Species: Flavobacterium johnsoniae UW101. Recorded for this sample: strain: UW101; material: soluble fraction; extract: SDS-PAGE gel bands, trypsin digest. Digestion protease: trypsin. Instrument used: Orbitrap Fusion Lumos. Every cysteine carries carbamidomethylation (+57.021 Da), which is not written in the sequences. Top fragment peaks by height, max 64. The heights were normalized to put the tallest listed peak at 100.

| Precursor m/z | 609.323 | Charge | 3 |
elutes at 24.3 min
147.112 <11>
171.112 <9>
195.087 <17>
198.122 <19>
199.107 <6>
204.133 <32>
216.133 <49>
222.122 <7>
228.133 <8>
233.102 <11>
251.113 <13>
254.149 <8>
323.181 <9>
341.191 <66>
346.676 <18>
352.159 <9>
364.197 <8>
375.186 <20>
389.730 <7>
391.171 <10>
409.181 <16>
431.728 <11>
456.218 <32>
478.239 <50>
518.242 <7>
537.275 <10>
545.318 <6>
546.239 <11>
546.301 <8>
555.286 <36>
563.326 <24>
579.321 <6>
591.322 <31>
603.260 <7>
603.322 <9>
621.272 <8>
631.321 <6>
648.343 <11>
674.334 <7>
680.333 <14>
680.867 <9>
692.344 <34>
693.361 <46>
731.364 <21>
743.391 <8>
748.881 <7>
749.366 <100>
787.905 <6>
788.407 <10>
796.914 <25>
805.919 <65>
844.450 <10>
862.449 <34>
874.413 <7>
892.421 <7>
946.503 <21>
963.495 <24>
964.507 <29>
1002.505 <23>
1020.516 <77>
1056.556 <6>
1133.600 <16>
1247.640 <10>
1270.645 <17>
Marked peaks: [(749.366, "y7+"), (1020.516, "y10+"), (341.191, "y3+"), (805.919, "y15++"), (478.239, "int. PH[Oxidation]LN"), (216.133, "b2+"), (693.361, "b6+"), (555.286, "y5+"), (692.344, "y6+"), (862.449, "y8+"), (204.133, "y2+"), (456.218, "y4+"), (591.322, "int. PH[Oxidation]LNI"), (964.507, "b9+"), (796.914, "y15-H2O++"), (963.495, "y9+"), (1002.505, "y10-H2O+"), (946.503, "b9-H2O+"), (375.186, "y7++"), (198.122, "b2-H2O+"), (346.676, "y6++"), (195.087, "int. GH"), (1133.600, "y11+"), (409.181, "int. GHVD"), (251.113, "int. PH[Oxidation]"), (648.343, "int. PH[Oxidation]LNIG"), (147.112, "y1+"), (431.728, "y8++"), (1247.640, "y12+"), (537.275, "y5-H2O+"), (603.322, "precursor-H2O+++"), (323.181, "y3-H2O+"), (352.159, "int. HVD"), (171.112, "int. IG"), (680.867, "y13++"), (743.391, "b14++"), (228.133, "int. LN"), (364.197, "int. PH[Oxidation]L"), (748.881, "y14-NH3++"), (674.334, "y6-H2O+"), (579.321, "b5+"), (199.107, "b2-NH3+")]
Ranking:
- SKPH[Oxidation]LNIGTIGHVDHGK [0.55]
- SKP[Oxidation]HLNIGTIGHVDHGK [0.20]
Same sequence; the site is what is uncertain.
Measured neutral mass: 1824.947 Da